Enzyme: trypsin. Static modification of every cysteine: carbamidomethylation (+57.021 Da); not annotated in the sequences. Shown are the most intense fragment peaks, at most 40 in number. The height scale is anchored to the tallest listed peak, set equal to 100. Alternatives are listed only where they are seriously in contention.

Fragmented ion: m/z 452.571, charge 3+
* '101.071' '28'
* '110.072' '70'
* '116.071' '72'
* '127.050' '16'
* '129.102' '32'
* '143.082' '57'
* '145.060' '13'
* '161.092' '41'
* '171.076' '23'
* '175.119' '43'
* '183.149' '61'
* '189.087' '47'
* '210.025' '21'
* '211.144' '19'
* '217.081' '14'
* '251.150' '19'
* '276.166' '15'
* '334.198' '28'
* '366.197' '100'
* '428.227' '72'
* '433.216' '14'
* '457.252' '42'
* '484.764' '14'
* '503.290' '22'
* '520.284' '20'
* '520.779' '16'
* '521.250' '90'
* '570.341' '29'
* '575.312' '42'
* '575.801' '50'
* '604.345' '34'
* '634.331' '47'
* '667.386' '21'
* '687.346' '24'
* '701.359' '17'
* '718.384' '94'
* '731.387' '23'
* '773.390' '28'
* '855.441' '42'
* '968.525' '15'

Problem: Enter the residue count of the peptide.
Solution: Residue count: 12.

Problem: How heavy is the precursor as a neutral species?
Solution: By the relation M = (m/z − 1.00728) × 3, M is 1354.691 Da.

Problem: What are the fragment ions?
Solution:
101.071: immonium Q
110.072: immonium H
161.092: a2
171.076: b2-H2O
175.119: y1
189.087: b2
251.150: internal-LH
276.166: y2
428.227: y7(2+)
484.764: y8(2+)
503.290: y4
520.284: y9(2+)
575.312: y10-H2O(2+)
575.801: y10-NH3(2+)
604.345: y5
701.359: y6-NH3
718.384: y6
855.441: y7
968.525: y8

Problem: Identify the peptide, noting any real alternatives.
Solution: STQALHNTNLTR
Chance of being right: 99%

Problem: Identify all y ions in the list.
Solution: y1, y2, y4, y5, y6, y7, y8 and y9.

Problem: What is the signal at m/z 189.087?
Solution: The peak at m/z 189.087 is assigned to b2, which represents the first 2 residues (ST), charge 1+.

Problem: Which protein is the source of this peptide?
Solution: Potassium/sodium hyperpolarization-activated cyclic nucleotide-gated channel 1 (Hcn1, Q9JKB0, Rattus norvegicus), residues 783 to 794.

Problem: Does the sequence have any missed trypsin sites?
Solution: Zero.